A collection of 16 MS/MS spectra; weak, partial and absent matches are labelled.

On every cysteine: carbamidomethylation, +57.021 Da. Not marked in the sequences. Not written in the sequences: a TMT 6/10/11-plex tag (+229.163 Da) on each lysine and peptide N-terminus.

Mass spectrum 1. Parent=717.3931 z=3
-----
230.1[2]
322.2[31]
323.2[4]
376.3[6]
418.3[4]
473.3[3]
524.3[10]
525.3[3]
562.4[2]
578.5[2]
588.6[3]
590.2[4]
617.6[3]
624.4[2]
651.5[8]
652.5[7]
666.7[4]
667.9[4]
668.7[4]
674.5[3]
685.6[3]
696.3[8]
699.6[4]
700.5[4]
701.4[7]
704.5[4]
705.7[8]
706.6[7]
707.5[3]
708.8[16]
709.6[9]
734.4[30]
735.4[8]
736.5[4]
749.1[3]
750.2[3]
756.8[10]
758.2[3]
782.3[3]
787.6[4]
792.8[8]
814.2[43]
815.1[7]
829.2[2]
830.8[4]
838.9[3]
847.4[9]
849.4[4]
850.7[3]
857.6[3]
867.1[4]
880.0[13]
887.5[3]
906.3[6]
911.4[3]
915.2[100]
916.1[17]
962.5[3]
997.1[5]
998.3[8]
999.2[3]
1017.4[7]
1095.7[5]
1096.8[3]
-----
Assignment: FGQGDLPKPIN[Deamidated]SDFR
P(correct): 95%
Bonds covered: 9 of 14
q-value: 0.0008
Source protein: E3 SUMO-protein ligase RanBP2 (RANBP2, P49792)
Position in protein: 1459-1473
Order taken from the database: G2-Q3, G4-D5, P7-K8, P9-I10, F14-R15
Annotation: {"322.2": "y2+", "524.3": "y4+", "849.4": "y7+", "708.8": "y10++", "887.5": "y14++", "562.4": "b3+", "734.4": "b5+", "847.4": "b6+", "651.5": "b8++", "756.8": "b10++", "814.2": "b11++", "857.6": "b12++", "915.2": "b13++", "525.3": "y4+ M+1"}

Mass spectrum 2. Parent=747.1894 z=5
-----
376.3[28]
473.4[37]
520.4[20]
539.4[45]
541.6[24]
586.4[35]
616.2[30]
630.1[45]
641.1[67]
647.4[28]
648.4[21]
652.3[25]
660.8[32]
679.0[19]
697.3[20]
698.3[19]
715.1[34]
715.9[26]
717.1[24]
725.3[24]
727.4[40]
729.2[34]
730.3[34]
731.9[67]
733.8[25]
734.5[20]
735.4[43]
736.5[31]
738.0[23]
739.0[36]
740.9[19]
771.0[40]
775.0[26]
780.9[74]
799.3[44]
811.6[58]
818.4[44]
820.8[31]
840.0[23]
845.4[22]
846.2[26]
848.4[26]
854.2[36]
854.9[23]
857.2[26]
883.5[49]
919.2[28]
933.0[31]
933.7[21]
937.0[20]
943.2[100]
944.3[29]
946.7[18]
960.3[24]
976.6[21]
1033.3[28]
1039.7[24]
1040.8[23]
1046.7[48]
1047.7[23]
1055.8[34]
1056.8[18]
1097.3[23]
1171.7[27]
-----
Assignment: VSRPEAAVPGYQHPSEAMNAHTPQFFIYK isolated at M+1
P(correct): 85%
Bonds covered: 12 of 28
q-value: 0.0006
Source protein: Ubiquitin carboxyl-terminal hydrolase 19 (USP19, O94966)
Position in protein: 965-993
Order taken from the database: V1-V8, P9-Y11, Q12-H13, P14-N19, P23-Q24
Annotation: {"376.3": "y1+", "539.4": "y2+", "652.3": "y3+", "799.3": "y4+", "946.7": "y5+", "1171.7": "y7+", "740.9": "y10++", "1055.8": "y16++", "1039.7": "b8+", "520.4": "b8++", "679.0": "b11++", "811.6": "b13++", "775.0": "b20+++", "820.8": "b21+++"}

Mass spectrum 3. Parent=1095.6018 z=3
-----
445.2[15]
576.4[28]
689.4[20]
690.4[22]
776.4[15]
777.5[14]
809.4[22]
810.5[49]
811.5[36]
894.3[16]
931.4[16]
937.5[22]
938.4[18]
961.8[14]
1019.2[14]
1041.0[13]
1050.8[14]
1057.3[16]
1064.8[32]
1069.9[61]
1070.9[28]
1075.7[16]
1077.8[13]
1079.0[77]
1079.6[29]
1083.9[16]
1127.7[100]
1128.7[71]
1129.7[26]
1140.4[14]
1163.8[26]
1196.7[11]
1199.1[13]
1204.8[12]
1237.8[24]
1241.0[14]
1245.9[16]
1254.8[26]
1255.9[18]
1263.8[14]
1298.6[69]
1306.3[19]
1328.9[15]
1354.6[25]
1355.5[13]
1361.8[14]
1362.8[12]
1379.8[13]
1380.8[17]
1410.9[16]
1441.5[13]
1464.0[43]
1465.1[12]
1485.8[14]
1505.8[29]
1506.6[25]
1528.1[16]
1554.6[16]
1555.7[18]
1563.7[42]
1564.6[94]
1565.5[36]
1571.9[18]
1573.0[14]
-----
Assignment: QSMISTQNQYSTLSKPAALTGTLEVR isolated at M+2
P(correct): 55%
Annotation: {"1127.7": "y11+", "1571.9": "y13+", "937.5": "y16++", "1354.6": "y23++", "445.2": "b2+", "576.4": "b3+", "689.4": "b4+", "776.4": "b5+", "1079.0": "b15++", "1505.8": "b24++", "1410.9": "b10+ or y24-H2O++", "1128.7": "y11+ M+1", "1573.0": "y13+ M+1"}

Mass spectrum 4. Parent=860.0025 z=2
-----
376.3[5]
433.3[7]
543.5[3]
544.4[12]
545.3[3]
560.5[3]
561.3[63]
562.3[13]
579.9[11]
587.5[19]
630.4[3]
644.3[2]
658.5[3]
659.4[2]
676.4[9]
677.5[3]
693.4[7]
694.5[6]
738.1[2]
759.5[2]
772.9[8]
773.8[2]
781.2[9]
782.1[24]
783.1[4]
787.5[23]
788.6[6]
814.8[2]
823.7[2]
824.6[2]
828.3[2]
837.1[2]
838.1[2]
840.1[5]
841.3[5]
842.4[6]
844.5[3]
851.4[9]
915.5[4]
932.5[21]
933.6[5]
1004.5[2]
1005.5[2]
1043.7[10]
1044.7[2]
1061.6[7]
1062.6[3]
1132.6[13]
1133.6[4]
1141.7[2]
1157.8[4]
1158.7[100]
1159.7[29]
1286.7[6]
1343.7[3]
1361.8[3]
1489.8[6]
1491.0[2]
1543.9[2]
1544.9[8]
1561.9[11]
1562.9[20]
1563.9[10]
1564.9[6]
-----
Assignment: KAEGAQN[Deamidated]QGK
P(correct): 99%
Bonds covered: 8 of 9
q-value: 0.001
Source protein: Ribosome-binding protein 1 (RRBP1, Q9P2E9)
Order taken from the database: A5-Q6
Annotation: {"376.3": "y1+", "433.3": "y2+", "561.3": "y3+", "676.4": "y4+", "932.5": "y7+", "1061.6": "y8+", "1132.6": "y9+", "587.5": "b1+", "658.5": "b2+", "787.5": "b3+", "844.5": "b4+", "1043.7": "b6+", "1158.7": "b7+", "579.9": "b7++", "1286.7": "b8+", "1343.7": "b9+", "544.4": "y3-NH3+", "1141.7": "b7-NH3+", "759.5": "a3+", "545.3": "y3-NH3+ M+1", "562.3": "y3+ M+1", "677.5": "y4+ M+1", "788.6": "b3+ M+1", "933.6": "y7+ M+1", "1044.7": "b6+ M+1", "1062.6": "y8+ M+1", "1133.6": "y9+ M+1", "1159.7": "b7+ M+1"}

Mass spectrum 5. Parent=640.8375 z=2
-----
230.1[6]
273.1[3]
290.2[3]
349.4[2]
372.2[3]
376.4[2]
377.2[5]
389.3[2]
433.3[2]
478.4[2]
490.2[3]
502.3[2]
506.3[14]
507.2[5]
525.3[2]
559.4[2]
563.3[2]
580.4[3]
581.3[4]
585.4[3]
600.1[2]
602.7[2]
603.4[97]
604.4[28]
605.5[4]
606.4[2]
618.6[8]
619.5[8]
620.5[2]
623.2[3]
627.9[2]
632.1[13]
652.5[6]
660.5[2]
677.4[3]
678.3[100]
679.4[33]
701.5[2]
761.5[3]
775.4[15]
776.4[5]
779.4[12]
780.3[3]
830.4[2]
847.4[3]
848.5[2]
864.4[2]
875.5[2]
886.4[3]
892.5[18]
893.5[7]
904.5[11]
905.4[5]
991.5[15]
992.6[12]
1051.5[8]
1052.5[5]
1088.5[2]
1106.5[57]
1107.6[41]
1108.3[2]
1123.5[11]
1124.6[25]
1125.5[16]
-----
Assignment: FEGDTLVN[Deamidated]R
P(correct): 99%
Bonds covered: 8 of 8
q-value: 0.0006
Source protein: Green fluorescent protein (GFP, P42212)
Position in protein: 114-122
Order taken from the database: none
Annotation: {"290.2": "y2+", "389.3": "y3+", "603.4": "y5+", "775.4": "y7+", "904.5": "y8+", "377.2": "b1+", "506.3": "b2+", "563.3": "b3+", "678.3": "b4+", "779.4": "b5+", "892.5": "b6+", "991.5": "b7+", "1106.5": "b8+", "273.1": "y2-NH3+", "372.2": "y3-NH3+", "585.4": "y5-H2O+", "886.4": "y8-H2O+", "660.5": "b4-H2O+", "761.5": "b5-H2O+", "1088.5": "b8-H2O+", "349.4": "a1+", "478.4": "a2+", "632.1": "precursor-H2O++", "507.2": "b2+ M+1", "604.4": "y5+ M+1", "679.4": "b4+ M+1", "776.4": "y7+ M+1", "780.3": "b5+ M+1", "893.5": "b6+ M+1", "905.4": "y8+ M+1", "992.6": "b7+ M+1", "1107.6": "b8+ M+1"}

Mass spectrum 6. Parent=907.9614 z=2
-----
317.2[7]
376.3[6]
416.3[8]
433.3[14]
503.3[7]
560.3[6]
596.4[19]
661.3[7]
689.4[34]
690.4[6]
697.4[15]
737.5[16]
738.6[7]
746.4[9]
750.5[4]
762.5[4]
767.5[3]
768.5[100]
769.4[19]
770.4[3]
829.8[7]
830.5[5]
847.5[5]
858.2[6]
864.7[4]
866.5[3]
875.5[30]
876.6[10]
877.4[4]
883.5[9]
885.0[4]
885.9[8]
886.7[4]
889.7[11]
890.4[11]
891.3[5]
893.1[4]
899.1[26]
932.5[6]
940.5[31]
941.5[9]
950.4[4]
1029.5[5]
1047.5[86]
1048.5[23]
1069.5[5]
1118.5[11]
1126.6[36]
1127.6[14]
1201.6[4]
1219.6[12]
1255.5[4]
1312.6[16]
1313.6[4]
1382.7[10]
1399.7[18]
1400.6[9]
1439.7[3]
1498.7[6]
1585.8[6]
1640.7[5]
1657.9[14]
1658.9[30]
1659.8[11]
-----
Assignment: SVSGEGEGDATYGK
P(correct): 99%
Bonds covered: 13 of 13
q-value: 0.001
Source protein: Green fluorescent protein (GFP, P42212)
Position in protein: 28-41
Termini: one end was not made by the enzyme
Order taken from the database: none
Annotation: {"376.3": "y1+", "433.3": "y2+", "596.4": "y3+", "697.4": "y4+", "768.5": "y5+", "883.5": "y6+", "940.5": "y7+", "1069.5": "y8+", "1126.6": "y9+", "1255.5": "y10+", "1312.6": "y11+", "1399.7": "y12+", "1498.7": "y13+", "317.2": "b1+", "503.3": "b3+", "560.3": "b4+", "689.4": "b5+", "746.4": "b6+", "875.5": "b7+", "932.5": "b8+", "1047.5": "b9+", "1118.5": "b10+", "1219.6": "b11+", "1382.7": "b12+", "1439.7": "b13+", "750.5": "y5-H2O+", "866.5": "y6-NH3+", "1029.5": "b9-H2O+", "1201.6": "b11-H2O+", "661.3": "a5+", "847.5": "a7+", "899.1": "precursor-H2O++", "690.4": "b5+ M+1", "769.4": "y5+ M+1", "876.6": "b7+ M+1", "941.5": "y7+ M+1", "1048.5": "b9+ M+1", "1127.6": "y9+ M+1", "1313.6": "y11+ M+1", "1400.6": "y12+ M+1"}

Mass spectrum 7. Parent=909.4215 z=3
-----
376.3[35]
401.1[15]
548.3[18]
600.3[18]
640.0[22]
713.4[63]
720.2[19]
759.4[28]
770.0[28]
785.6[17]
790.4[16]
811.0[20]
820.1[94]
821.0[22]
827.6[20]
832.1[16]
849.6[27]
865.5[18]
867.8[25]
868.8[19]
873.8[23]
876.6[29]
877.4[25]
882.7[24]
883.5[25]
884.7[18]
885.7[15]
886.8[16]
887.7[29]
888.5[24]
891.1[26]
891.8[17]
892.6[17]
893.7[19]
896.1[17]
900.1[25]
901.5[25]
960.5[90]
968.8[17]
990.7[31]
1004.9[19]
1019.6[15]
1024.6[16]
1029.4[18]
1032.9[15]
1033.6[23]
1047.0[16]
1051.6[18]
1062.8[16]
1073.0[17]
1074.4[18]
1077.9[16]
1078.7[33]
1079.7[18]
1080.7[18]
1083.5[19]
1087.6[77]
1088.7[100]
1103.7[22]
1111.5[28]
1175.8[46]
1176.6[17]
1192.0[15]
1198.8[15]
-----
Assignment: VEDQSIWPSMDDDEEESGAK isolated at M+1
P(correct): 60%
Annotation: {"376.3": "y1+", "849.6": "y6+", "820.1": "y13++", "901.5": "b6+", "1087.6": "b7+", "759.4": "b11++", "1111.5": "b17++", "1175.8": "b19++", "883.5": "b6-H2O+", "960.5": "y7-H2O+ or y15-H2O++", "884.7": "b6-H2O+ M+1"}

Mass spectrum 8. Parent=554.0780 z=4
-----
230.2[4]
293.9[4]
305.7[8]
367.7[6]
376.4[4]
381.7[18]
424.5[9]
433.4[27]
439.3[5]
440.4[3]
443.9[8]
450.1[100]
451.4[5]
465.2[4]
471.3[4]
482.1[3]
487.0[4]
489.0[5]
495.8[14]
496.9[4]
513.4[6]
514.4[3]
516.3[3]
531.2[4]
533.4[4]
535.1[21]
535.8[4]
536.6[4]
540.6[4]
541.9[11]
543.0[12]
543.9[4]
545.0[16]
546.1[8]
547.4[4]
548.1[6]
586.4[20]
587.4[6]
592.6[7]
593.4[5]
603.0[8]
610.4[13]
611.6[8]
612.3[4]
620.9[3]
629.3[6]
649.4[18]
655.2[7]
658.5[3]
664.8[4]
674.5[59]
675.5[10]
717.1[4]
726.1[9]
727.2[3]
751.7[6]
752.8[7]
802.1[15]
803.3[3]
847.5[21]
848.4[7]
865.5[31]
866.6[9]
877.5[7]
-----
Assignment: AFGSGIDIKPGTPPIAGR isolated at M+1
P(correct): 99%
Bonds covered: 6 of 17
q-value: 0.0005
Source protein: Protein PRRC2C (PRRC2C, Q9Y520)
Position in protein: 2662-2679
Order taken from the database: A1-G5, I8-K9, P10-T12, P14-R18
Annotation: {"513.4": "y5+", "610.4": "y6+", "865.5": "y9+", "433.4": "y9++", "726.1": "y12++", "649.4": "b5+", "877.5": "b7+", "674.5": "b9++", "847.5": "y9-H2O+", "424.5": "y9-H2O++", "802.1": "b12++ or y14-H2O++", "848.4": "y9-H2O+ M+1", "866.6": "y9+ M+1"}

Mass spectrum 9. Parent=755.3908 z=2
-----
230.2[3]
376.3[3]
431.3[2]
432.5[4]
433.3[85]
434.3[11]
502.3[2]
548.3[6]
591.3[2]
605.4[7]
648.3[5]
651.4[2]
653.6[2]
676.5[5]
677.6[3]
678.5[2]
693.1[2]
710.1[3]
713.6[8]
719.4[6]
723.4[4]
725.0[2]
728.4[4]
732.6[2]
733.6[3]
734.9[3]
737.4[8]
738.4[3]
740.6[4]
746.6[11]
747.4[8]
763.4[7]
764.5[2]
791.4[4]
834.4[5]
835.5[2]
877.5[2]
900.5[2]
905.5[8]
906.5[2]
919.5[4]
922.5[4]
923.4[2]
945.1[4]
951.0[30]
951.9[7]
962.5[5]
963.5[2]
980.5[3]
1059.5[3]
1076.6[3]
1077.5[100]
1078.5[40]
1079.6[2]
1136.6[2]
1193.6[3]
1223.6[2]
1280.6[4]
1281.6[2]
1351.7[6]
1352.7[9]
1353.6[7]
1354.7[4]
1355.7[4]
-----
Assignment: SGGCGVSAGN[Deamidated]GK
P(correct): 99%
Bonds covered: 11 of 11
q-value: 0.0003
Source protein: E3 ubiquitin-protein ligase RNF19A (RNF19A, Q9NV58)
Position in protein: 457-468
Order taken from the database: none
Annotation: {"376.3": "y1+", "433.3": "y2+", "548.3": "y3+", "605.4": "y4+", "676.5": "y5+", "763.4": "y6+", "919.5": "y8+", "1136.6": "y10+", "1193.6": "y11+", "431.3": "b3+", "591.3": "b4+", "648.3": "b5+", "834.4": "b7+", "905.5": "b8+", "962.5": "b9+", "1077.5": "b10+", "1059.5": "b10-H2O+", "719.4": "a6+", "746.6": "precursor-H2O++", "434.3": "y2+ M+1", "764.5": "y6+ M+1", "835.5": "b7+ M+1", "906.5": "b8+ M+1", "963.5": "b9+ M+1", "1078.5": "b10+ M+1"}

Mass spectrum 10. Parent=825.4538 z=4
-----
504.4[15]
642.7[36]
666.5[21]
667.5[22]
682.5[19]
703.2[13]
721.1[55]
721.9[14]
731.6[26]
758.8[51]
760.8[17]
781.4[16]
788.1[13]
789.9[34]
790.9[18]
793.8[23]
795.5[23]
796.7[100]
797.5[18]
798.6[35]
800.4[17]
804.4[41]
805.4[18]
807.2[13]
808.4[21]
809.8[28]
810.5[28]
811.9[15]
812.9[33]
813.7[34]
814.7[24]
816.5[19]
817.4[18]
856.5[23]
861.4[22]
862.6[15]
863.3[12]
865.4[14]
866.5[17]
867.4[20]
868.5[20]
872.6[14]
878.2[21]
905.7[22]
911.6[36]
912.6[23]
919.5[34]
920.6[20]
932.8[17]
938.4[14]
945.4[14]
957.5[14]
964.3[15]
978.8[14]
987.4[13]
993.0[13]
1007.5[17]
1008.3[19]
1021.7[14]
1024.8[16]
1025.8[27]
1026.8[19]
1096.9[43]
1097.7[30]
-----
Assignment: KYQEYIPVQTGAHADLNPFYQK isolated at M+1
P(correct): 99%
Bonds covered: 6 of 21
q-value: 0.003
Source protein: ATP-dependent RNA helicase DHX29 (DHX29, Q7Z478)
Position in protein: 807-828
Order taken from the database: K1-I6, P7-D15, P18-F19, Q21-K22
Annotation: {"504.4": "y2+", "667.5": "y3+", "911.6": "y5+", "1025.8": "y6+", "1008.3": "y16++", "642.7": "b6++", "721.1": "b15+++", "796.7": "b17+++ or y4-H2O+", "912.6": "y5+ M+1", "1026.8": "y6+ M+1"}

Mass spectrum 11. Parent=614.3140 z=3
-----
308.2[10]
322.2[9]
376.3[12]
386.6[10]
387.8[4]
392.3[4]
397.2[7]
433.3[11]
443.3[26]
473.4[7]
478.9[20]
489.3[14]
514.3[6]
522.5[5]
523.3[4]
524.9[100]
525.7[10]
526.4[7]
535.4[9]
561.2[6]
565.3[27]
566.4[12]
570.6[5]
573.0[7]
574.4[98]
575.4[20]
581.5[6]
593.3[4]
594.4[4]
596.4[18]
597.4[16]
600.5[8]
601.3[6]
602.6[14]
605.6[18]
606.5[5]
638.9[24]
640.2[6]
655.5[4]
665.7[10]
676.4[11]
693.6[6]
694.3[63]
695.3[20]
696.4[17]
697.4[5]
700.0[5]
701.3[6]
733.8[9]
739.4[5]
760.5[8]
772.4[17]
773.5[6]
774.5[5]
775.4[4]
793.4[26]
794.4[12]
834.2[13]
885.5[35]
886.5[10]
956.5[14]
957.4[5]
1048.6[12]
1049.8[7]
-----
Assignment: DENLALYVEN[Deamidated]QFR
P(correct): 95%
Bonds covered: 8 of 12
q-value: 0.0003
Source protein: Transferrin receptor protein 1 (TFRC, P02786)
Position in protein: 162-174
Order taken from the database: D1-L4, N10-Q11
Annotation: {"322.2": "y2+", "565.3": "y4+", "694.3": "y5+", "793.4": "y6+", "397.2": "y6++", "956.5": "y7+", "478.9": "y7++", "535.4": "y8++", "701.3": "b4+", "772.4": "b5+", "885.5": "b6+", "443.3": "b6++", "1048.6": "b7+", "524.9": "b7++", "574.4": "b8++", "638.9": "b9++", "760.5": "b11++", "834.2": "b12++", "566.4": "y4+ M+1", "695.3": "y5+ M+1", "773.5": "b5+ M+1", "794.4": "y6+ M+1", "886.5": "b6+ M+1", "957.4": "y7+ M+1", "1049.8": "b7+ M+1"}

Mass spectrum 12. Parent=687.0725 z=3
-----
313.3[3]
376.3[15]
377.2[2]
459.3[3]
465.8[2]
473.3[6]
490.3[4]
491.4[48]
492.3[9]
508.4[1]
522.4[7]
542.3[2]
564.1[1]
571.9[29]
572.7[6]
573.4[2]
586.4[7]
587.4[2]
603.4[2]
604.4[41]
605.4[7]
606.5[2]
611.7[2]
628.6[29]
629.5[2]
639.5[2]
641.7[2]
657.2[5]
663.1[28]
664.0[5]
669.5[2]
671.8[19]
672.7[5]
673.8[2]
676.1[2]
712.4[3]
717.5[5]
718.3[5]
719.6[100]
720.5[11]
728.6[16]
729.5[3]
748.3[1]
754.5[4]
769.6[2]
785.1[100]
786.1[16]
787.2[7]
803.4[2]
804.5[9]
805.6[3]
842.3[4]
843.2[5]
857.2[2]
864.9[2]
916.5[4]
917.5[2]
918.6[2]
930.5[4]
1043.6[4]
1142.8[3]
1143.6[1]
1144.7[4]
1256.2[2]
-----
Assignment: SDQVN[Deamidated]GVLVLSLLDK
P(correct): 95%
Bonds covered: 8 of 14
Source protein: Caveolae-associated protein 1 (CAVIN1, Q6NZI2)
Position in protein: 46-60
Order taken from the database: S1-V7
Annotation: {"376.3": "y1+", "491.4": "y2+", "604.4": "y3+", "717.5": "y4+", "804.5": "y5+", "459.3": "y6++", "930.5": "b7+", "465.8": "b7++", "1043.6": "b8+", "522.4": "b8++", "1142.8": "b9+", "571.9": "b9++", "628.6": "b10++", "671.8": "b11++", "728.6": "b12++", "785.1": "b13++", "473.3": "y2-H2O+", "586.4": "y3-H2O+", "542.3": "b3-H2O+", "663.1": "b11-H2O++", "719.6": "b12-H2O++", "377.2": "y1+ M+1", "492.3": "y2+ M+1", "605.4": "y3+ M+1", "1143.6": "b9+ M+1"}

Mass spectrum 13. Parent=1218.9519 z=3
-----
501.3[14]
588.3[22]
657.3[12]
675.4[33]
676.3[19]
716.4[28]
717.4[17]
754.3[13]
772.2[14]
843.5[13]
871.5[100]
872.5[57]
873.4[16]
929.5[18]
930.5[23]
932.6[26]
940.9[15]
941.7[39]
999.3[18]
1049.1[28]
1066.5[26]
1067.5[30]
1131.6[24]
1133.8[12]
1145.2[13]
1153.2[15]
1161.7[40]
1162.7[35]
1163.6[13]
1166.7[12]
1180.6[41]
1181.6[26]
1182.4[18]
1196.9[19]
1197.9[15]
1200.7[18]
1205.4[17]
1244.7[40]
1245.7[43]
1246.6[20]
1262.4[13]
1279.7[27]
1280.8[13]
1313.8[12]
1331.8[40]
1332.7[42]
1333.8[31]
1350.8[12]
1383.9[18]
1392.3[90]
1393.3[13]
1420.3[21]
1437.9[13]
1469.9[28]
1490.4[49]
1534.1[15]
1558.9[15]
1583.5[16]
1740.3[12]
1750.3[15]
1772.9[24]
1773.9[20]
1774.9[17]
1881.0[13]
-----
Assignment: AEASSPVPYLSPETN[Deamidated]PASSTSAVNHNVNLTNVR isolated at M+1
P(correct): 90%
Bonds covered: 19 of 32
Source protein: Tight junction protein 1 (TJP1, Q07157)
Position in protein: 923-955
Order taken from the database: A1-A3, P6-V7, P8-Y9, P12-E13, T14-N15, P16-T20, N28-L29, T30-V32
Annotation: {"716.4": "y6+", "929.5": "y8+", "1066.5": "y9+", "1180.6": "y10+", "1279.7": "y11+", "1350.8": "y12+", "1437.9": "y13+", "1881.0": "y18+", "940.9": "y18++", "1049.1": "y20++", "1262.4": "y24++", "1392.3": "y26++", "1490.4": "y28++", "1534.1": "y29++", "501.3": "b3+", "588.3": "b4+", "675.4": "b5+", "871.5": "b7+", "1131.6": "b9+", "1244.7": "b10+", "1331.8": "b11+", "1420.3": "b26++", "1469.9": "b27++", "1583.5": "b29++", "1740.3": "b32++", "1332.7": "y12-H2O+", "754.3": "b6-H2O+", "1313.8": "b11-H2O+", "843.5": "a7+", "676.3": "b5+ M+1", "717.4": "y6+ M+1", "872.5": "b7+ M+1", "1181.6": "y10+ M+1", "1280.8": "y11+ M+1", "1333.8": "y12-H2O+ M+1"}

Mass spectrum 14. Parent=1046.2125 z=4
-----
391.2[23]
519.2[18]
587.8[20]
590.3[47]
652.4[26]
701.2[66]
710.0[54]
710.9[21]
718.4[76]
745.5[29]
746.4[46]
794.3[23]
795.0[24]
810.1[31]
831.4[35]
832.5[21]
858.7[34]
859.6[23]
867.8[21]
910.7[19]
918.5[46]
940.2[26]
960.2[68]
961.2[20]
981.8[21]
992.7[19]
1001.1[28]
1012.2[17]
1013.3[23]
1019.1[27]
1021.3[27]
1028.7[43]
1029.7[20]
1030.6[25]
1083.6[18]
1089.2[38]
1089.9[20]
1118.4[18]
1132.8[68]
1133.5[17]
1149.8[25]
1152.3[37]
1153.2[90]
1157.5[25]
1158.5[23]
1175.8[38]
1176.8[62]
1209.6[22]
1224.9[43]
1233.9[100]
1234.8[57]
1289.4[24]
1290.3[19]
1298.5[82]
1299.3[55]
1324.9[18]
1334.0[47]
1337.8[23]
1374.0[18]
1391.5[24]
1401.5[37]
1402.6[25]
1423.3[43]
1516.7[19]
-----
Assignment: GGSSDLS[Phospho]DEDEDAEDSSANIITDLVYQGASLQAQTDR
P(correct): 50%
Other contenders: GGSS[Phospho]DLSDEDEDAEDSSANIITDLVYQGASLQAQTDR, probability 15%; GGS[Phospho]SDLSDEDEDAEDSSANIITDLVYQGASLQAQTDR, probability 15%; GGSSDLSDEDEDAEDS[Phospho]SANIITDLVYQGASLQAQTDR, probability 5%
Same sequence; the site is what is uncertain.
Source protein: Neurogenic locus notch homolog protein 2 (NOTCH2, Q04721)
Position in protein: 1839-1875
Annotation (first sequence): {"391.2": "y3+", "519.2": "y4+", "590.3": "y5+", "718.4": "y6+", "831.4": "y7+", "918.5": "y8+", "1337.8": "y12+", "940.2": "y17++", "1089.2": "y20++", "1132.8": "y21++", "1233.9": "y23++", "1298.5": "y24++", "1334.0": "y25++", "1391.5": "y26++", "746.4": "b6+", "1157.5": "b9+", "1401.5": "b11+", "1516.7": "b12+", "794.3": "b13++", "1152.3": "b20++", "1423.3": "b25++", "1289.4": "y24-H2O++", "587.8": "y11++ or b10-H3PO4++", "1324.9": "y25-H2O++ or b24-H3PO4++", "1374.0": "b24++ or b25-H3PO4++", "832.5": "y7+ M+1", "1158.5": "b9+ M+1", "1402.6": "b11+ M+1"}

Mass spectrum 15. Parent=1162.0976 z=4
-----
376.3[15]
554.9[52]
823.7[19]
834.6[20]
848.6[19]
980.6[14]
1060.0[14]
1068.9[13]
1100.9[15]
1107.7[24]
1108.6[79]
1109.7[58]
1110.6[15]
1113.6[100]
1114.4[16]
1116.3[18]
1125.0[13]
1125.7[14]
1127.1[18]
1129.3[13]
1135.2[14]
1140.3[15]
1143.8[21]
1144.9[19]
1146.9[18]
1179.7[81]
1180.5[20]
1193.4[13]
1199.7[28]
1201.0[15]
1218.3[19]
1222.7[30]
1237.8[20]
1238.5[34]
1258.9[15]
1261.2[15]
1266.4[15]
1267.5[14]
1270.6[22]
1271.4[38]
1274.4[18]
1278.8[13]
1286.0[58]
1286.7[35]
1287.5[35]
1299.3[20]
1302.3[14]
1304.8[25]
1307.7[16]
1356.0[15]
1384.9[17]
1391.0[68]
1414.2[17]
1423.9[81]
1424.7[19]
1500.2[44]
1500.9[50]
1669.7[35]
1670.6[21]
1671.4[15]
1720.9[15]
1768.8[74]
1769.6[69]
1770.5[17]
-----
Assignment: HPAELAMEPTPELPAEVLMVEVENVVHEDFQVTEEVK isolated at M+2
P(correct): 35%
Other contenders: HPAELAMEPTPELPAEVLMVEVEN[Deamidated]VVHEDFQVTEEVK isolated at M+1, probability 10%
The extra dalton could be deamidation or an isotope peak.
Annotation (first sequence): {"376.3": "y1+", "834.6": "y5+", "1179.7": "y18++", "1500.2": "y24++", "1669.7": "y27++", "1113.6": "y27+++", "1146.9": "y28+++", "1768.8": "y29++", "1222.7": "y30+++", "848.6": "b6+", "1108.6": "b8+", "554.9": "b8++", "823.7": "b13++", "1143.8": "b19++", "1193.4": "b20++", "1237.8": "b31+++", "1109.7": "b8+ M+1"}

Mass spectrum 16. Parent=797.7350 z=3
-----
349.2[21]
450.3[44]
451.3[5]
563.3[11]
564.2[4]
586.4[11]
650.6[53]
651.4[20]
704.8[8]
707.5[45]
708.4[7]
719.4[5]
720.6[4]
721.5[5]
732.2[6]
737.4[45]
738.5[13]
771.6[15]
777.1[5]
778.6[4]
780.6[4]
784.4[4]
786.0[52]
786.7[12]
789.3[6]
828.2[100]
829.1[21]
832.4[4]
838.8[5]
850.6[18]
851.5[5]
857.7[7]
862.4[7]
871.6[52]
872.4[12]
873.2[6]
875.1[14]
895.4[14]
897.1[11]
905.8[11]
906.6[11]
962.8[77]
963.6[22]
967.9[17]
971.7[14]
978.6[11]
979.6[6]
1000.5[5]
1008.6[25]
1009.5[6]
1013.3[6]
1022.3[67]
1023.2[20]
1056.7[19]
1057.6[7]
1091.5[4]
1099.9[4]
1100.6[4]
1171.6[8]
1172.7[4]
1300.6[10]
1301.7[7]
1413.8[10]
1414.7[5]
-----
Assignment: TN[Deamidated]GDNYLYEIQLSSITSSR
P(correct): 75%
Other contenders: TNGDN[Deamidated]YLYEIQLSSITSSR, probability 20%
Same sequence; the site is what is uncertain.
Source protein: Cation-independent mannose-6-phosphate receptor (IGF2R, P11717)
Position in protein: 2166-2184
Annotation (first sequence): {"349.2": "y3+", "450.3": "y4+", "563.3": "y5+", "737.4": "y7+", "850.6": "y8+", "978.6": "y9+", "1091.5": "y10+", "732.2": "b5+", "895.4": "b6+", "1008.6": "b7+", "1171.6": "b8+", "586.4": "b8++", "1300.6": "b9+", "1413.8": "b10+", "707.5": "b10++", "771.6": "b11++", "828.2": "b12++", "871.6": "b13++", "971.7": "b15++", "1022.3": "b16++", "719.4": "y7-H2O+", "832.4": "y8-H2O+", "862.4": "b13-H2O++", "962.8": "b15-H2O++", "1056.7": "b17-H2O++", "650.6": "y6+ or b9++", "451.3": "y4+ M+1", "564.2": "y5+ M+1", "738.5": "y7+ M+1", "851.5": "y8+ M+1", "979.6": "y9+ M+1", "1009.5": "b7+ M+1", "1172.7": "b8+ M+1", "1301.7": "b9+ M+1", "1414.7": "b10+ M+1"}

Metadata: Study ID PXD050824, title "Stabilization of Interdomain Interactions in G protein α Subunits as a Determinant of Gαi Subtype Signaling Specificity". Biological source: Homo sapiens. Protease: trypsin. Measured on Orbitrap Fusion (CID). The fragment scans are low resolution (about ±0.5 m/z).